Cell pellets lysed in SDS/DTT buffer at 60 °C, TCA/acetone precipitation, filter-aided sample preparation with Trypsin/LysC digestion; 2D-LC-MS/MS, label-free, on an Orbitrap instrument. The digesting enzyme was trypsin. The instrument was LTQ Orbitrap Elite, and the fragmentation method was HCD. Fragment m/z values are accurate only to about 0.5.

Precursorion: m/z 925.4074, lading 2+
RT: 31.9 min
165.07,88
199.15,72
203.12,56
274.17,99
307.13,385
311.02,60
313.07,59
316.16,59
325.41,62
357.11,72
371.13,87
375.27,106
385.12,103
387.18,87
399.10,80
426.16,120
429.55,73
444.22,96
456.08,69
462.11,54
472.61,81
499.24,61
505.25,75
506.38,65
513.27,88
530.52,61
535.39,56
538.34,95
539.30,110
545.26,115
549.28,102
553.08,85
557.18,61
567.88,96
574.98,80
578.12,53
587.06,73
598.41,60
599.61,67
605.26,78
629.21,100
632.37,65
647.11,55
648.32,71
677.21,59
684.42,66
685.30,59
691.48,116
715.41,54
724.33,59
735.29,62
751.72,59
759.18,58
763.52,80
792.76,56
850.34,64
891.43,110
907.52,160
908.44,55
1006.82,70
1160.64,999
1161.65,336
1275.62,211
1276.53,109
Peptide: SDATSLDPGDDQVW(diox)SPK
Confidence: very likely, 90%
Next best: -
Modified residues: dioxidation on W14
Elemental formula: C77H116N20O33
Theoretical neutral mass: 1848.8014 Da
Error: -0.6 ppm
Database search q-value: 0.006
Protein match: cellulase (Ccel_0428, B8I5Z4)
Residues: 341-357
Species: Ruminiclostridium cellulolyticum
Measured neutral mass: 1848.800 Da
Matched peaks: 549.28 (y4), 648.32 (y5), 891.43 (y7), 1160.64 (y10), 1275.62 (y11), 203.12 (b2), 274.17 (b3), 375.27 (b4), 462.11 (b5), 357.11 (b4-H2O), 444.22 (b5-H2O), 557.18 (b6-H2O), 1161.65 (y10 isotope), 1276.53 (y11 isotope)